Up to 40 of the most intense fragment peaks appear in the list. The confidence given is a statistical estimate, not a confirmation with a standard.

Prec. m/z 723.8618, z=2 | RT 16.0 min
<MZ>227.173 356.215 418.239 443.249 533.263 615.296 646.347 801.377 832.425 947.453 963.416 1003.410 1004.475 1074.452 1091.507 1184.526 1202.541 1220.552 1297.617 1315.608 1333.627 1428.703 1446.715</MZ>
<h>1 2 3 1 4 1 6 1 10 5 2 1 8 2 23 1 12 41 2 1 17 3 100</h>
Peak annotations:
418.239 → y3
533.263 → y4
646.347 → y5
832.425 → y6
947.453 → y7
1004.475 → y8
1091.507 → y9
1220.552 → y10
1333.627 → y11
227.173 → b2
356.215 → b3
443.249 → b4
615.296 → b6
801.377 → b7
1202.541 → y10-H2O
1315.608 → y11-H2O
1446.715 → precursor
Candidate: LIESGDWLDRDK
Estimated confidence: 99%
Modifications: none
Elemental formula: C63H99N17O22
Calculated monoisotopic mass: 1445.7151 Da
Matched intensity: 96%
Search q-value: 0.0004
Residues the ladder does not order: R10-K12

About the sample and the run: Proteolytic enzyme: trypsin. What were the spectra measured on? timsTOF Pro.